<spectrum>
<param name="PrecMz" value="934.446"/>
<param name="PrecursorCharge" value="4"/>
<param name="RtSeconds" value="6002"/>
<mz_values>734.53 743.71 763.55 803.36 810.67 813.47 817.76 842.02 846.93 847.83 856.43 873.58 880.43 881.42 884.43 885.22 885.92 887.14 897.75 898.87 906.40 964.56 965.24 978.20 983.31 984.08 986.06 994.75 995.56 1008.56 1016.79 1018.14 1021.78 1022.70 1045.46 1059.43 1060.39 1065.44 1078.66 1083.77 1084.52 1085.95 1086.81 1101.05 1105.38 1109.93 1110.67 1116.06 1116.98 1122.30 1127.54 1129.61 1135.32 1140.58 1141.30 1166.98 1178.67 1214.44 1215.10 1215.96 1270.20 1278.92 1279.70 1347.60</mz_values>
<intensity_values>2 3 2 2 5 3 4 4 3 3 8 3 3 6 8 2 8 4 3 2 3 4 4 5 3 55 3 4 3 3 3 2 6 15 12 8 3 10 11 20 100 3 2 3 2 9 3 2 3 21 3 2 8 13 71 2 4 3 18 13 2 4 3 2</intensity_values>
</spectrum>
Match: DSIGLGEDGPTHQPIETFAHFRAMPNINC[+57.0215]WRPA
Confidence: 99%
Alternative assignments: none
Chemical formula: C164H244N48O49S2; Share of listed intensity explained: 7%; Cleavages seen: 5 of 32; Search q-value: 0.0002; From protein: Probable transketolase (SPBC2G5.05, Q9URM2); Residues: 473-505; Species: Schizosaccharomyces pombe; Observed mass: 3733.755 Da
Matched peaks:
  803.36 y6
  1127.54 y9
  1045.46 y17++
  1109.93 y18++
  1140.58 y30+++

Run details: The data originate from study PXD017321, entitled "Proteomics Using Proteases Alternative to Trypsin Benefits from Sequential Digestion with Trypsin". Source organism: Schizosaccharomyces pombe OY26. Sample details: strain: oy26; material: whole cell lysate; extract: in-gel digest with AspN. Proteins were cut into peptides with Asp-N. Instrument: LTQ Orbitrap Elite; fragmentation: CID. MS2 resolution: low (0.5 m/z tolerance).